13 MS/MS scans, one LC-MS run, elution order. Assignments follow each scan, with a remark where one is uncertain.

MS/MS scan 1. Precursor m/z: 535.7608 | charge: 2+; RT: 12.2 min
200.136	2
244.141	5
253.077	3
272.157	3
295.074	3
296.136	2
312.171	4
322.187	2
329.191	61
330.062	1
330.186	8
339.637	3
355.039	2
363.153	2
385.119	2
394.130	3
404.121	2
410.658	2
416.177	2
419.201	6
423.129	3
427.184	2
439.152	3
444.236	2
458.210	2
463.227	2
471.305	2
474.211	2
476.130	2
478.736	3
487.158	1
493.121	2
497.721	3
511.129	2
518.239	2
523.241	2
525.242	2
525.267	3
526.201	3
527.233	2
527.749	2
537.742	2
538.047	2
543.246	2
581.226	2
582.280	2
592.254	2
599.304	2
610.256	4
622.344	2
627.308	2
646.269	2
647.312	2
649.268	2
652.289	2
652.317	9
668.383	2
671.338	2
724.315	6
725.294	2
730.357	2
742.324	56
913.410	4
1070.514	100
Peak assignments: 329.191 -> y3 +PGR, 652.317 -> y6 +HAD, 419.201 -> b3 +RFD, 627.308 -> b5 +HA, 742.324 -> b6 +D, 312.171 -> y3-NH3, 724.315 -> b6-H2O, 725.294 -> b6-NH3, 363.153 -> b6-NH3++, 599.304 -> a5, 1070.514 -> parent
Potential peptides:
- RFDHADPGR | 0.90
Molecular formula: C45H67N17O14 | Intensity explained: 67% | Protein match: Lipid-A-disaccharide synthase (lpxB, A0A0H3C7X4) | Precursor neutral mass: 1069.507 Da | Order not fixed by the main ion series: R1-D3, H4-A5, P7-R9

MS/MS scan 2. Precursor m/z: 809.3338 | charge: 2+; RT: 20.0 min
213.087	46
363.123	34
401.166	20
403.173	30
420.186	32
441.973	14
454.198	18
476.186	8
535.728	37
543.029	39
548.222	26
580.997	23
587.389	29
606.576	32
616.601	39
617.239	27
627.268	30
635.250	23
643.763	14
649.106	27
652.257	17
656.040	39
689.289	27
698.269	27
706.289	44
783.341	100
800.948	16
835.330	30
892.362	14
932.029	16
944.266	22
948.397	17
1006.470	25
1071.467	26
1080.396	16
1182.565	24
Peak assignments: 783.341 -> y7, 535.728 -> y10++ +SAE, 643.763 -> y12++ +SE, 548.222 -> b5, 635.250 -> b6 +S, 706.289 -> b7 +A, 835.330 -> b8 +E, 892.362 -> b9 +G, 213.087 -> b2-H2O, 401.166 -> b4-H2O, 617.239 -> b6-H2O
Potential peptides:
- ETTSESAEGGEM(+15.99)FAR | 0.90
Molecular formula: C64H100N18O29S | Intensity explained: 38% | Protein match: Transcriptional regulator of stalk biogenesis staR (staR, A0A0H3C9J9) | Precursor neutral mass: 1616.653 Da | Order not fixed by the main ion series: E1-T3, S4-E5, G10-R15

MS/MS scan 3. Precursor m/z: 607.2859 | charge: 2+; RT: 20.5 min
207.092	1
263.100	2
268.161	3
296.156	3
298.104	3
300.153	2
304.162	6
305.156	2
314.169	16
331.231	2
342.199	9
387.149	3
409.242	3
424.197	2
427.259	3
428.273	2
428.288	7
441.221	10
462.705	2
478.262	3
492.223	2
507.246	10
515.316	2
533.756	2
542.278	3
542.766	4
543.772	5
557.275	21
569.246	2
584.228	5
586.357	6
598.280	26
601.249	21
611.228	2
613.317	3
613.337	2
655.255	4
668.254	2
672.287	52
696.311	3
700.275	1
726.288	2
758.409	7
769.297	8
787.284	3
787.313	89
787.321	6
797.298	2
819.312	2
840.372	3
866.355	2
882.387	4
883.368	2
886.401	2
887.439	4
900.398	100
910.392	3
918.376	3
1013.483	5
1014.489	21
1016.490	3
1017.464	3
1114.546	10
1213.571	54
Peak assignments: 304.162 -> y2 +ER, 441.221 -> y3 +H, 601.249 -> y4 +C(+57.02), 672.287 -> y5 +A, 787.313 -> y6 +D, 900.398 -> y7 +L, 1013.483 -> y8 +I, 507.246 -> y8++, 542.766 -> y9++ +A, 314.169 -> b3 +EAI, 427.259 -> b4 +L, 542.278 -> b5 +D, 613.317 -> b6 +A, 424.197 -> y3-NH3, 584.228 -> y4-NH3, 655.255 -> y5-NH3, 769.297 -> y6-H2O, 882.387 -> y7-H2O, 883.368 -> y7-NH3, 533.756 -> y9-H2O++, 296.156 -> b3-H2O, 409.242 -> b4-H2O, 598.280 -> parent-H2O++, 300.153 -> internal-LDA, 342.199 -> internal-ILD
Potential peptides:
- EAILDAC(+57.02)HER | 0.50
- EAIIDAC(+57.02)HER | 0.50
Precursor neutral mass: 1212.557 Da
Likely also present: TPEEGDASPLAK (2+, m/z 607.80): 331.231 -> y3, 428.288 -> y4, 515.316 -> y5, 586.357 -> y6, 700.275 -> b7, 1016.490 -> y10

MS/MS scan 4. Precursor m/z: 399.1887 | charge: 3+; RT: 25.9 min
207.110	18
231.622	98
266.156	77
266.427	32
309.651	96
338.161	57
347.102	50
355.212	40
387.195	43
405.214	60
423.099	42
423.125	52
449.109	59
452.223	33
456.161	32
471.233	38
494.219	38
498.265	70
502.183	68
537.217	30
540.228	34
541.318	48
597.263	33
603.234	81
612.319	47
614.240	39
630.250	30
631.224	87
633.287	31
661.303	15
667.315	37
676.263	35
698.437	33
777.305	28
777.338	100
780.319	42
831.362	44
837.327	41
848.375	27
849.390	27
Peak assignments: 355.212 -> y3 +AHK, 777.338 -> y6 +FC(+57.02)D, 848.375 -> y7 +A, 452.223 -> y4-H2O
Potential peptides:
- ALYAFC(+57.02)DAHK | 0.90
Molecular formula: C54H78N14O15S | Intensity explained: 11% | Protein match: Aminobutyraldehyde dehydrogenase (CCNA_03278, A0A0H3CB81) | Precursor neutral mass: 1194.544 Da | Order not fixed by the main ion series: A1-Y3, F5-D7, A8-K10

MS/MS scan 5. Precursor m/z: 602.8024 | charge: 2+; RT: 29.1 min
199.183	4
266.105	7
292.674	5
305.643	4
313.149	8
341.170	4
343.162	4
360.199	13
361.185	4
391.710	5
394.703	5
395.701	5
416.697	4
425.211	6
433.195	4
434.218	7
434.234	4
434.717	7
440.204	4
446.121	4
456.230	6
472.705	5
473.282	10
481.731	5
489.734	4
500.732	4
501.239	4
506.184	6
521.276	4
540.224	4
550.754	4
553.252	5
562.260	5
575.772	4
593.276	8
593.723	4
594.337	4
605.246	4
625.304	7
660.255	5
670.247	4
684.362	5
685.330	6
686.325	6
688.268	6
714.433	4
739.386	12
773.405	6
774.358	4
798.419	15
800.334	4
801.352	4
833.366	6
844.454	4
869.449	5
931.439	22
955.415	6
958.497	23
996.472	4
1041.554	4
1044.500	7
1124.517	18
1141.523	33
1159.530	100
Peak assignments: 773.405 -> y7, 844.454 -> y8 +A, 958.497 -> y9 +N, 931.439 -> b8, 1044.500 -> b9 +L, 343.162 -> b6-H2O++
Potential peptides:
- VM(+15.99)NADRLDLAA | 0.90
Molecular formula: C49H85N15O18S | Intensity explained: 13% | Protein match: Catalase-peroxidase (katG, O31066) | Precursor neutral mass: 1203.590 Da | Order not fixed by the main ion series: V1-M2, D5-D8

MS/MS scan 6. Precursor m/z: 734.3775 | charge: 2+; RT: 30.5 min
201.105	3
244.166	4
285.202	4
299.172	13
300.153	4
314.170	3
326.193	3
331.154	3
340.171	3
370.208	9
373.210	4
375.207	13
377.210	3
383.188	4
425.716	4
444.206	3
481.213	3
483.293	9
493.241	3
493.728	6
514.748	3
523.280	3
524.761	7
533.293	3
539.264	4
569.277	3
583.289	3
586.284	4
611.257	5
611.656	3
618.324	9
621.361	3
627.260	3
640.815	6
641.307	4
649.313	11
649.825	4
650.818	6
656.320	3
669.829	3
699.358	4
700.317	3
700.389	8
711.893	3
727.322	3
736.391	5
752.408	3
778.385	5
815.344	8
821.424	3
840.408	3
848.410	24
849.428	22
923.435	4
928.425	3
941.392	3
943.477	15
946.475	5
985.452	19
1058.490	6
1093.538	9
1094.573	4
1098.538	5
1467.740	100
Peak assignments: 375.207 -> y3 +PMK, 848.410 -> y7, 985.452 -> y8 +H, 493.241 -> y8++, 1098.538 -> y9 +I, 649.313 -> y11++ +QA, 299.172 -> b3 +AVQ, 370.208 -> b4 +A, 483.293 -> b5 +I, 849.428 -> b8 +HDN, 946.475 -> b9 +P, 1093.538 -> b10 +F, 640.815 -> y11-NH3++, 821.424 -> a8, 1467.740 -> parent
Potential peptides:
- AVQAIHDNPFPMK | 0.99
Molecular formula: C66H102N18O18S | Intensity explained: 55% | Protein match: Carboxypeptidase S (CCNA_00773, A0A0H3C6J6) | Precursor neutral mass: 1466.740 Da | Order not fixed by the main ion series: A1-V2, D7-N8, P11-K13

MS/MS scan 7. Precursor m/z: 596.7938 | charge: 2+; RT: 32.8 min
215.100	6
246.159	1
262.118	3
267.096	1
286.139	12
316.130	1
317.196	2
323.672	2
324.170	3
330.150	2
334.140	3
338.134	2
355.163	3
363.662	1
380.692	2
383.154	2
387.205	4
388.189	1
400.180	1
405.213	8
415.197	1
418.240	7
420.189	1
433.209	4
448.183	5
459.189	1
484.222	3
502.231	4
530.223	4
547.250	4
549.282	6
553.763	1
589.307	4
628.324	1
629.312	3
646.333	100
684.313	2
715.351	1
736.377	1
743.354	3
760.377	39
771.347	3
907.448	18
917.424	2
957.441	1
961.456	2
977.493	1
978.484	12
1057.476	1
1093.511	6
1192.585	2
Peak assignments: 246.159 -> y2 +AR, 317.196 -> y3 +A, 418.240 -> y4 +T, 549.282 -> y5 +M, 646.333 -> y6 +P, 323.672 -> y6++, 760.377 -> y7 +N, 380.692 -> y7++, 907.448 -> y8 +F, 978.484 -> y9 +A, 1093.511 -> y10 +D, 215.100 -> b2 +VD, 286.139 -> b3 +A, 433.209 -> b4 +F, 547.250 -> b5 +N, 628.324 -> y6-H2O, 629.312 -> y6-NH3, 743.354 -> y7-NH3, 961.456 -> y9-NH3, 415.197 -> b4-H2O, 530.223 -> b5-NH3, 405.213 -> a4, 1192.585 -> parent, 262.118 -> internal-FN, 330.150 -> internal-PMT, 334.140 -> internal-DAF, 448.183 -> internal-DAFN
Potential peptides:
- VDAFNPMTAAR | 0.99
Molecular formula: C51H81N15O16S | Intensity explained: 85% | Protein match: Aminopeptidase N (pepN, P37893) | Precursor neutral mass: 1191.573 Da | Order not fixed by the main ion series: A10-R11

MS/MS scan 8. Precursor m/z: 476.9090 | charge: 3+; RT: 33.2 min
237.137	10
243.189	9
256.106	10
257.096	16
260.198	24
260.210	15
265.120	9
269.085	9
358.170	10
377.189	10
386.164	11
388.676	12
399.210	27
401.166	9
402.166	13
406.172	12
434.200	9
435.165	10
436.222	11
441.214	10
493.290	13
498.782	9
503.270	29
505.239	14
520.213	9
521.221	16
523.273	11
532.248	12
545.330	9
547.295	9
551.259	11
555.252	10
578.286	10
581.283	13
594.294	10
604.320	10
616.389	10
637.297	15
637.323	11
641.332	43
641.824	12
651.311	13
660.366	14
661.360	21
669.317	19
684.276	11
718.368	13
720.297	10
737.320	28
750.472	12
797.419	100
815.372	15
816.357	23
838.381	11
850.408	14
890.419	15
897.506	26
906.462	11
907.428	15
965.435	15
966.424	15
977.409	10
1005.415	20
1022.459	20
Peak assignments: 260.198 -> y2 +LK, 545.330 -> y5 +GLD, 660.366 -> y6 +D, 797.419 -> y7 +H, 399.210 -> y7++, 641.332 -> y12++, 401.166 -> internal-DGLD
Potential peptides:
- FGDNVVHDGLDLK | 0.90
Molecular formula: C63H97N17O21 | Intensity explained: 23% | Protein match: ABC transporter ATP-binding protein (CCNA_02404, A0A0H3C8Z9) | Precursor neutral mass: 1427.705 Da | Order not fixed by the main ion series: G2-V6, G9-D11, L12-K13

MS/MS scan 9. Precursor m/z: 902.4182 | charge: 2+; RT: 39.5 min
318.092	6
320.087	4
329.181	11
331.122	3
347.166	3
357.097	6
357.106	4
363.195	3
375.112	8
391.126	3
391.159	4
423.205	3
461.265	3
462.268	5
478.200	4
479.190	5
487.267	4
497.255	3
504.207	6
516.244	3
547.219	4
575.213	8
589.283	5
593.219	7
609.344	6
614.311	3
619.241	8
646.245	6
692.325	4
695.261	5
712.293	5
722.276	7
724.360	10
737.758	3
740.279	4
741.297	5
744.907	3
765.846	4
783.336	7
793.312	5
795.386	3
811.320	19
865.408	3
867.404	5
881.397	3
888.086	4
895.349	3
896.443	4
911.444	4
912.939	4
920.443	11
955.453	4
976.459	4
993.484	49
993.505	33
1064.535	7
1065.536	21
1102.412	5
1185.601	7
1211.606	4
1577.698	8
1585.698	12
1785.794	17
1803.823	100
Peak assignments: 363.195 -> y3 +TSR, 462.268 -> y4 +V, 609.344 -> y5 +F, 724.360 -> y6 +D, 795.386 -> y7 +A, 896.443 -> y8 +T, 993.505 -> y9 +P, 497.255 -> y9++, 1064.535 -> y10 +A, 1211.606 -> y11 +F, 976.459 -> y9-NH3, 575.213 -> b6-NH3, 722.276 -> b7-NH3, 793.312 -> b8-NH3, 1065.536 -> y10 isotope
Potential peptides:
- AFGNSDFAPTADFVTSR selected as M+1 | 0.90
Molecular formula: C80H115N21O27 | Intensity explained: 23% | Precursor neutral mass: 1802.822 Da (M+1 peak) | Order not fixed by the main ion series: A1-D6, T15-R17

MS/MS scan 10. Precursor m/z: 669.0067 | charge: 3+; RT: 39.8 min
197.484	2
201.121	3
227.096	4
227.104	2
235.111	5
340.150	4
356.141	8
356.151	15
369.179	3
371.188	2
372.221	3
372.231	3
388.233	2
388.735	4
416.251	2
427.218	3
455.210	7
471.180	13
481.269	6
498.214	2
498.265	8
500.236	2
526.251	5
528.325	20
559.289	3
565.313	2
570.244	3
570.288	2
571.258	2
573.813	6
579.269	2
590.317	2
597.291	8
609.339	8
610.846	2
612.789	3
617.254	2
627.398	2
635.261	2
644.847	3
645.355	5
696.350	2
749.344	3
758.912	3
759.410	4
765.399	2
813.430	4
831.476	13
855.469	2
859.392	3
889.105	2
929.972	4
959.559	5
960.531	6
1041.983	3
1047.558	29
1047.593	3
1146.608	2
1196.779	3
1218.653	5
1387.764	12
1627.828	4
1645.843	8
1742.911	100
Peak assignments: 372.221 -> y4, 528.325 -> y5 +R, 627.398 -> y6 +V, 831.476 -> y8 +GF, 416.251 -> y8++, 960.531 -> y9 +E, 1047.558 -> y10 +S, 1146.608 -> y11 +V, 573.813 -> y11++, 609.339 -> y12++ +A, 644.847 -> y13++ +A, 1387.764 -> y14 +V, 758.912 -> y15++ +E, 1645.843 -> y16 +E, 1742.911 -> y17 +P, 859.392 -> b8, 201.121 -> y2-NH3, 565.313 -> y11-NH3++, 1627.828 -> y16-H2O, 471.180 -> b4-H2O, 235.111 -> a2, 227.104 -> internal-PE, 455.210 -> internal-PEEV, 526.251 -> internal-PEEVA, 597.291 -> internal-PEEVAA, 759.410 -> y15++ isotope
Potential peptides:
- FDPEEVAAVSEGFVRPGAK | 0.99
Molecular formula: C90H137N23O29 | Intensity explained: 67% | Protein match: 33 kDa chaperonin (hslO, B8GYL6) | Precursor neutral mass: 2003.998 Da | Order not fixed by the main ion series: F1-D2, G12-F13, P16-K19

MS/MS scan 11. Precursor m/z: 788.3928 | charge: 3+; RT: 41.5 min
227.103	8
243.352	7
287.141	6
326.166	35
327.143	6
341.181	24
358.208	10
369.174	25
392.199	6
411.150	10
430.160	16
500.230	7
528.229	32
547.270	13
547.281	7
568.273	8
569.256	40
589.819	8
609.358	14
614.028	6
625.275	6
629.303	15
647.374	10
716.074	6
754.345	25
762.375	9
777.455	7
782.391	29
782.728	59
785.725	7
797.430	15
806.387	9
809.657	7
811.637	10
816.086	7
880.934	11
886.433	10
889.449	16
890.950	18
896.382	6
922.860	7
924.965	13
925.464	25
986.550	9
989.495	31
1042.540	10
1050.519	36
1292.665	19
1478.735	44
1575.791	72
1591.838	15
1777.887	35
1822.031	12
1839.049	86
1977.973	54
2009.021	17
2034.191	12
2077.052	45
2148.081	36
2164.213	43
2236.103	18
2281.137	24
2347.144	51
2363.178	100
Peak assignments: 1050.519 -> y10, 589.819 -> y11++ +K, 1292.665 -> y12 +N, 1478.735 -> y14 +AD, 1591.838 -> y15 +I, 1777.887 -> y16 +W, 889.449 -> y16++, 924.965 -> y17++ +A, 1977.973 -> y18 +E, 989.495 -> y18++, 2077.052 -> y19 +V, 2148.081 -> y20 +A, 880.934 -> y16-NH3++, 369.174 -> b4-NH3, 568.273 -> b6-H2O, 569.256 -> b6-NH3, 754.345 -> b7-H2O, 782.391 -> parent-H2O+++, 782.728 -> parent-NH3+++, 2363.178 -> parent, 341.181 -> internal-KPD, 925.464 -> y17++ isotope
Potential peptides:
- QSAVEAWIADNKPDAIFM(+15.99)AAAK | 0.90
Molecular formula: C105H163N27O33S | Intensity explained: 50% | Protein match: GDP-L-fucose synthase (fcl, A0A0H3C5H3) | Precursor neutral mass: 2362.157 Da | Order not fixed by the main ion series: Q1-S2, A9-D10, P13-K22

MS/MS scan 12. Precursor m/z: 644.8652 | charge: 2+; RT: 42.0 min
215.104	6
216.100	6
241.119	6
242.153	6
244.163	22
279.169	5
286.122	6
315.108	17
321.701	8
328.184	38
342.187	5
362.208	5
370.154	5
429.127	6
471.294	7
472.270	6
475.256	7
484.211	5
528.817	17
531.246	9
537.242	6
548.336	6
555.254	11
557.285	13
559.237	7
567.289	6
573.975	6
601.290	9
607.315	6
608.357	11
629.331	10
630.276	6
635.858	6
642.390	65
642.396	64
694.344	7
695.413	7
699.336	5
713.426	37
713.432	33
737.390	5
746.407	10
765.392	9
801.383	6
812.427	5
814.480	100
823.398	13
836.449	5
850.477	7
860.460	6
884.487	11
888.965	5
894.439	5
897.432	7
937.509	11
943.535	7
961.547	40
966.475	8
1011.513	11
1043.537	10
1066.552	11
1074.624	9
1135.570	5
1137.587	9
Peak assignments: 642.396 -> y6, 321.701 -> y6++, 713.432 -> y7 +A, 814.480 -> y8 +T, 961.547 -> y9 +F, 1074.624 -> y10 +L, 215.104 -> b2 +DV, 328.184 -> b3 +L, 475.256 -> b4 +F, 695.413 -> y7-H2O, 943.535 -> y9-H2O, 472.270 -> y9-H2O++, 528.817 -> y10-H2O++, 629.331 -> b6-H2O, 635.858 -> parent-H2O++, 362.208 -> internal-LFT
Potential peptides:
- DVLFTAPSGLIR | 0.90
Molecular formula: C59H97N15O17 | Intensity explained: 44% | Protein match: ATP-dependent DNA helicase recG (recG, A0A0H3C9J8) | Precursor neutral mass: 1287.716 Da | Order not fixed by the main ion series: D1-V2, P7-R12

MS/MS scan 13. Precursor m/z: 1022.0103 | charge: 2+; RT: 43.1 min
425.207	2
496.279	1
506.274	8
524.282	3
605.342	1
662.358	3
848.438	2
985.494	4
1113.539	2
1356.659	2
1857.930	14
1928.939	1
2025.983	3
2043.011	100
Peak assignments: 506.274 -> y4, 605.342 -> y5 +V, 662.358 -> y6 +G, 848.438 -> y7 +W, 985.494 -> y8 +H, 1356.659 -> y11 +ELE, 1857.930 -> y16, 1928.939 -> y17 +A, 425.207 -> b5, 524.282 -> b6 +V, 2043.011 -> parent
Potential peptides:
- NAPAAVYELEHWGVPFSR | 0.99
Molecular formula: C95H135N25O26 | Intensity explained: 96% | Protein match: Succinate dehydrogenase flavoprotein subunit (CCNA_03642, A0A0H3CCQ9) | Precursor neutral mass: 2042.006 Da | Order not fixed by the main ion series: P3-A5, E8-E10, P15-R18

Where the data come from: Derived from Caulobacter vibrioides NA1000. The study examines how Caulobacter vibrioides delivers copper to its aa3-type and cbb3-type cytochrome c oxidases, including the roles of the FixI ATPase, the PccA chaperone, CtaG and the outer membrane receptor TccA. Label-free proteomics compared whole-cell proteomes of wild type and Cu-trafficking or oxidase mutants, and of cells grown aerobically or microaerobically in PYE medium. The sample: strain: NA1000; material: whole cells. Digestion was done with trypsin. The mass spectrometer was timsTOF Pro.